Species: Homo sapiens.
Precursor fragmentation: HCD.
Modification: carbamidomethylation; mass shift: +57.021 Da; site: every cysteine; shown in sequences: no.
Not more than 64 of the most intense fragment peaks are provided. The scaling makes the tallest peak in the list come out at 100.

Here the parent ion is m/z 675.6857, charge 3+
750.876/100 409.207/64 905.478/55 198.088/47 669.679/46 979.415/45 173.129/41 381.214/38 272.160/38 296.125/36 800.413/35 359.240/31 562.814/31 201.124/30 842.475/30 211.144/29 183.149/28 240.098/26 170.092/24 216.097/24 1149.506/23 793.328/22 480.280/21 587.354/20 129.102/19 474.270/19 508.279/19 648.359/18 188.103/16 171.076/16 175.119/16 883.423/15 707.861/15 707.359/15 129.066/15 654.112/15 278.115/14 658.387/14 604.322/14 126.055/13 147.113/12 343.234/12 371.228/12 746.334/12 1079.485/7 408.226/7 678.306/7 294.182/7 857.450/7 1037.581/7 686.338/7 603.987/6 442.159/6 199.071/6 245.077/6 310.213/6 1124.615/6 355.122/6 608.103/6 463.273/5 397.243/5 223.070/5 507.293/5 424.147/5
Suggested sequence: QSPLVSSSDSPPRPQPAFK - highly likely
Calculated mass: 2024.0327 Da; Precursor error: +1.3 ppm; Protein's organism: Homo sapiens
Peak identities:
750.876/100 [y14^2+] 409.207/64 [b4-NH3] 905.478/55 [y17^2+] 198.088/47 [b2-H2O] 669.679/46 [precursor-H2O^3+] 979.415/45 [?] 173.129/41 [?] 381.214/38 [?] 272.160/38 [?] 296.125/36 [b3-NH3] 800.413/35 [y15^2+] 359.240/31 [?] 562.814/31 [y10^2+] 201.124/30 [?] 842.475/30 [?] 211.144/29 [internal PL] 183.149/28 [internal PL-CO] 240.098/26 [?] 170.092/24 [?] 216.097/24 [b2] 1149.506/23 [?] 793.328/22 [?] 480.280/21 [?] 587.354/20 [?] 129.102/19 [y1-H2O] 474.270/19 [?] 508.279/19 [b5-NH3] 648.359/18 [?] 188.103/16 [a2] 171.076/16 [?] 175.119/16 [?] 883.423/15 [b9-H2O] 707.861/15 [y13^2+ 13C] 707.359/15 [y13^2+] 129.066/15 [?] 654.112/15 [?] 278.115/14 [?] 658.387/14 [?] 604.322/14 [y17^3+ 13C] 126.055/13 [?] 147.113/12 [y1] 343.234/12 [?] 371.228/12 [?] 746.334/12 [?] 1079.485/7 [?] 408.226/7 [b4-H2O] 678.306/7 [?] 294.182/7 [y2] 857.450/7 [?] 1037.581/7 [y9] 686.338/7 [?] 603.987/6 [y17^3+] 442.159/6 [?] 199.071/6 [b2-NH3] 245.077/6 [?] 310.213/6 [internal PLV] 1124.615/6 [y10] 355.122/6 [?] 608.103/6 [?] 463.273/5 [?] 397.243/5 [internal SPLV] 223.070/5 [?] 507.293/5 [b5-H2O] 424.147/5 [?]